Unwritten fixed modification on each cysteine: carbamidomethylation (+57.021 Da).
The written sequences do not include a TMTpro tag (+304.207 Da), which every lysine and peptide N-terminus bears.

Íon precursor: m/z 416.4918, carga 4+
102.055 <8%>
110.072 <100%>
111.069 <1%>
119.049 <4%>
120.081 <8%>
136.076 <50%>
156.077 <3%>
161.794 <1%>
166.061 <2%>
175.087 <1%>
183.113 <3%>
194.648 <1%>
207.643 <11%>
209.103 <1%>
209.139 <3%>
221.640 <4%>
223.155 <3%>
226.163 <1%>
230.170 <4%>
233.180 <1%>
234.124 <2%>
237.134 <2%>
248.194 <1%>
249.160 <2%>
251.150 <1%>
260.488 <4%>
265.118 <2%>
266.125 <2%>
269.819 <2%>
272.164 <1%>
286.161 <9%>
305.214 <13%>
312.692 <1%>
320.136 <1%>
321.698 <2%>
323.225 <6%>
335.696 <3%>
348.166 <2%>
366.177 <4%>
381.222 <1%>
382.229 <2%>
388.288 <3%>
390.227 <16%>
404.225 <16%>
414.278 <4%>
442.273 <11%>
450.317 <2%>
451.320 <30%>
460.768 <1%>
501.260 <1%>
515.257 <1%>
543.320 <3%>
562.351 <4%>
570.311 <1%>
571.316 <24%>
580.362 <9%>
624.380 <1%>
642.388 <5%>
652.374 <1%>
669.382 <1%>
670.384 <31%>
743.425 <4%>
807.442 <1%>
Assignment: HEVHIYEK
Posterior probability: 0.99
Other contenders: none
Mods: only the fixed ones
Precursor error: -0.3 ppm
Matched intensity: 78%
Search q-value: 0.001
Source protein: Actin-related protein 2/3 complex subunit 1B (ARPC1B, O15143)
Protein positions: 30-37
Protein's organism: Homo sapiens
Measured neutral mass: 1661.938 Da
Cleavage: one end was not made by the enzyme
Order not fixed by the main ion series: none
Identified fragments:
immonium H: 110.07
immonium Y: 136.08
b3: 670.38
y1: 451.32
b2: 571.32
b4 2+: 404.23
cleaved tag: 305.21
b1: 442.27
y2: 580.36
b2 2+: 286.16
immonium E: 102.06
a3: 642.39
y3: 743.43
b1 2+: 221.64
internal EVH: 366.18
a1: 414.28
y2-H2O: 562.35
internal VH-CO: 209.14
b3 2+: 335.70
internal HI-CO: 223.16
a2: 543.32
internal VH: 237.13
b4 3+: 269.82
internal EVH-H2O: 348.17
y1 2+: 226.16
b4: 807.44
internal HI: 251.15
b3-H2O: 652.37
b5 2+: 460.77

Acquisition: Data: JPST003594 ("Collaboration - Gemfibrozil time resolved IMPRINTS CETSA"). Taxon: Homo sapiens. Experimental condition: strain: PC3; fraction: 8. Digestion protease: trypsin. Instrument: Q Exactive, HCD.